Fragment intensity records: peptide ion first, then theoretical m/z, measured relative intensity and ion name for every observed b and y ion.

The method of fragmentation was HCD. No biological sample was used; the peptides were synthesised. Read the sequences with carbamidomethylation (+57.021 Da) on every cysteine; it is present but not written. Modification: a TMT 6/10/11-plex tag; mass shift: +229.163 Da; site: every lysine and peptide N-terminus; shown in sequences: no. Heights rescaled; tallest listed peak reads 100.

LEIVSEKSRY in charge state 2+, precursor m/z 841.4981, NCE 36
343.254=51 "b1"
472.297=100 "b2"
585.381=49 "b3"
605.853=16 "y8++"
629.395=21 "b7++"
684.449=27 "b4"
750.961=63 "b9++"
782.472=34 "y4"
900.524=9 "b6"
911.515=18 "y5"
998.547=47 "y6"
1097.615=56 "y7"
1210.699=62 "y8"
1339.742=75 "y9"

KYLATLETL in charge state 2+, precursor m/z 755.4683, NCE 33
132.102=4 "y1"
233.150=15 "y2"
362.192=2 "y3"
467.810=18 "b4++"
518.334=49 "b5++"
574.876=42 "b6++"
587.428=4 "b1"
639.397=100 "b7++"
689.921=38 "b8++"
750.491=2 "b2"
863.576=3 "b3"
934.613=4 "b4"
1035.660=4 "b5"
1148.744=3 "b6"
1277.787=4 "b7"

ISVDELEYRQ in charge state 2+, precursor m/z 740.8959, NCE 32
147.076=22 "y1"
343.254=56 "b1"
430.286=22 "b2"
466.241=100 "y3"
529.355=11 "b3"
644.382=89 "b4"
667.861=67 "b9++"
773.424=67 "b5"
837.410=67 "y6"
886.508=33 "b6"
952.437=22 "y7"
1015.551=89 "b7"
1051.505=11 "y8"
1138.537=67 "y9"
1178.614=11 "b8"

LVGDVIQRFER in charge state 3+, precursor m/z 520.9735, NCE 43
175.119=42 "y1"
226.119=3 "y3++"
304.162=5 "y2"
343.254=22 "b1"
368.198=2 "y5++"
424.741=4 "y6++"
442.323=10 "b2"
451.230=13 "y3"
474.275=59 "y7++"
499.344=12 "b3"
531.788=2 "y8++"
555.845=6 "b8++"
560.299=6 "y9++"
607.331=1 "y4"
609.833=13 "y10++"
614.371=100 "b4"
629.379=2 "b9++"
693.901=7 "b10++"
713.440=23 "b5"
735.390=1 "y5"
826.524=3 "b6"
848.474=1 "y6"
954.582=1 "b7"
1062.569=2 "y8"
1119.591=2 "y9"